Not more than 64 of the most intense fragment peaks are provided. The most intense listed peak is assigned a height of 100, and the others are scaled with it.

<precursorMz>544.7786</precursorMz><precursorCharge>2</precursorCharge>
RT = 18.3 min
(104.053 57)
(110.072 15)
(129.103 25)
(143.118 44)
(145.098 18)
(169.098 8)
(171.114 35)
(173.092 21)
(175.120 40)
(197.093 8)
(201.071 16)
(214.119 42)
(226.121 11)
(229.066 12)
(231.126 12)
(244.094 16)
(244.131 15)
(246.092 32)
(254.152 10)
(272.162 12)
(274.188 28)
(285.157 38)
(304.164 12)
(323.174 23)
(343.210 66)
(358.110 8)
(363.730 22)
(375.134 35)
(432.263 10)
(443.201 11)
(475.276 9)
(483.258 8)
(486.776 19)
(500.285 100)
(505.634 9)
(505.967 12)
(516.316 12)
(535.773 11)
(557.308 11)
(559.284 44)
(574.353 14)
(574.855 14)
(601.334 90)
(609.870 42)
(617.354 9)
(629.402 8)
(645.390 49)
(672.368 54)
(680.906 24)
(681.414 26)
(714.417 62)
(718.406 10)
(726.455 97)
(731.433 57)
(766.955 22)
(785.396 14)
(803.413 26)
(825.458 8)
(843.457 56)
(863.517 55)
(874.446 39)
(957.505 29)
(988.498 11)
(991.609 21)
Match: MNELTPVER
Certainty: 99%
Alternative assignments: none
Formula: C45H77N13O16S
Error: +8.7 ppm
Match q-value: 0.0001
Matched peaks: 175.120 (y1), 304.164 (y2), 500.285 (y4), 601.334 (y5), 714.417 (y6), 843.457 (y7), 957.505 (y8), 246.092 (b2), 375.134 (b3), 785.396 (b7), 483.258 (y4-NH3), 825.458 (y7-H2O), 229.066 (b2-NH3), 358.110 (b3-NH3), 535.773 (parent-H2O 2+), 104.053 (imm(M))
Further peaks fit a co-eluting peptide: VNAMITDPAR, 2+, precursor 544.28. Ions: 214.119 (b2), 285.157 (b3), 343.210 (y3), 559.284 (y5), 672.368 (y6), 803.413 (y7), 874.446 (y8), 988.498 (y9)

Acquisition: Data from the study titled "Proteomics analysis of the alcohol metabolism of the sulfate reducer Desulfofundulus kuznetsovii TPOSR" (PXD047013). The sample was taken from Desulfofundulus sp. TPOSR. Sample details: strain: TPOSR (DSM 110707); genome: GCF_011393055.1; material: cells; treatment: lactate (20 mM) as electron donor; time: mid-exponential phase. Digestion of the proteins employed trypsin. The fragmentation method was HCD, and the measurements were made on Orbitrap Exploris 480.